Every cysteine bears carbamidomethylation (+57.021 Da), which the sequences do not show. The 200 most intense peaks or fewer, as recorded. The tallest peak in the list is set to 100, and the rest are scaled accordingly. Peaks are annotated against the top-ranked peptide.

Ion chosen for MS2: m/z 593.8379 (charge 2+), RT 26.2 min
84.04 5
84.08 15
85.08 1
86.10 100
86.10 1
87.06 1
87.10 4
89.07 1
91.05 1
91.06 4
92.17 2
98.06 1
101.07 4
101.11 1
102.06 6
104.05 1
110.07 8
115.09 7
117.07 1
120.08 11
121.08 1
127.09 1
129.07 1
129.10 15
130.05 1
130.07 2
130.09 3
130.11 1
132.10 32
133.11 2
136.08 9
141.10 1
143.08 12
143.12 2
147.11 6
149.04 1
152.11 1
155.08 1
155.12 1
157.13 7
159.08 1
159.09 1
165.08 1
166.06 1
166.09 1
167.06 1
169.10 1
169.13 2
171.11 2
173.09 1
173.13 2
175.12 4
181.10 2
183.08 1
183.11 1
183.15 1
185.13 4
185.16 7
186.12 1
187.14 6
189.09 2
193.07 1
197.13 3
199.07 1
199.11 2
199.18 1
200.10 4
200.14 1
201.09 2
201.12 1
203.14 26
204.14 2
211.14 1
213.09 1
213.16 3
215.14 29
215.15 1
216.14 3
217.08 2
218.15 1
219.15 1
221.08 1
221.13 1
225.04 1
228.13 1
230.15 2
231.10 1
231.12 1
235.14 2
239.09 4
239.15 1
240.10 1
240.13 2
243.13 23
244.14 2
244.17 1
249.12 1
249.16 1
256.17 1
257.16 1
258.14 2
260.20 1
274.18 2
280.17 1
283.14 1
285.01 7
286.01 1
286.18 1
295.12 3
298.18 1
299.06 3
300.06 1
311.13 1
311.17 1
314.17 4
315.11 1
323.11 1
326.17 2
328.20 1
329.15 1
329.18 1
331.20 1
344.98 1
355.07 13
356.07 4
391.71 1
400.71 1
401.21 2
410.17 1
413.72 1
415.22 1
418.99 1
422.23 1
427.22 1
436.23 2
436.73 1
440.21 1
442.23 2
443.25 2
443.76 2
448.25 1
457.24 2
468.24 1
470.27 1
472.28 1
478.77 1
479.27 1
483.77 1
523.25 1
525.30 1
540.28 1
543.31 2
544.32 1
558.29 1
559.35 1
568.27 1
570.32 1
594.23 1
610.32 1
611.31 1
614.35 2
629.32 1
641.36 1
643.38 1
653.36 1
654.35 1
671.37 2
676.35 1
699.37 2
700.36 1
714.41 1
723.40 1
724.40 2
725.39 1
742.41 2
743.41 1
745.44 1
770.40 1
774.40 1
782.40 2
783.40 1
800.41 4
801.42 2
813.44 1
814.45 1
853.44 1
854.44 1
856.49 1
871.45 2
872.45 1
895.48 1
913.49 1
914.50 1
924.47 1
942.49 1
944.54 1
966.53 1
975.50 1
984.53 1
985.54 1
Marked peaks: 132.10 y1, 203.14 y2, 274.18 y3, 745.44 y7, 944.54 y9, 243.13 b2, 314.17 b3, 442.23 b4, 570.32 b5, 699.37 b6, 800.41 b7, 400.71 b7^2, 913.49 b8, 984.53 b9, 185.13 y2-H2O, 256.17 y3-H2O, 782.40 b7-H2O, 391.71 b7-H2O^2, 895.48 b8-H2O, 448.25 b8-H2O^2, 966.53 b9-H2O, 483.77 b9-H2O^2, 215.14 a2, 286.18 a3, 671.37 a6, 115.09 int(AA-CO), 143.08 int(AA), 173.09 int(EA-CO), 183.08 int(EA-H2O), 200.10 int(AQ), 201.09 int(EA), 213.09 int(ET-H2O), 230.15 int(KE-CO), 231.10 int(ET), 240.13 int(KE-H2O), 257.16 int(QK), 258.14 int(KE), 311.13 int(EAQ-H2O), 328.20 int(AQK), 329.15 int(EAQ), 415.22 int(ETIA), 457.24 int(EAQK), 472.28 int(KETI), 84.04 imm E-H2O, 84.08 imm K-NH3, 86.10 imm L/I, 101.07 imm Q, 101.11 imm K, 102.06 imm E, 85.08 imm K-NH3 iso1, 87.10 imm L/I iso1, 133.11 y1 iso1, 204.14 y2 iso1, 216.14 a2 iso1, 244.14 b2 iso1, 783.40 b7-H2O iso1, 801.42 b7 iso1, 985.54 b9 iso1
Candidate peptides:
#1 LEAQKETIAAL (prob. 99%)
Mods: none | Molecular formula: C52H91N13O18 | Error: +0.6 ppm | Share of listed intensity explained: 57% | Cleavages seen: 9 of 10 | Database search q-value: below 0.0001 | Organism: Aliivibrio salmonicida | Observed mass: 1185.661 Da

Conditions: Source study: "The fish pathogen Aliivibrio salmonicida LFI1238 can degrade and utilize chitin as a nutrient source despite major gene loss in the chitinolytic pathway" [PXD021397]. Species of origin: Aliivibrio salmonicida LFI1238. Digestion enzyme: trypsin. Tandem mass spectra were obtained on Q Exactive by means of HCD fragmentation.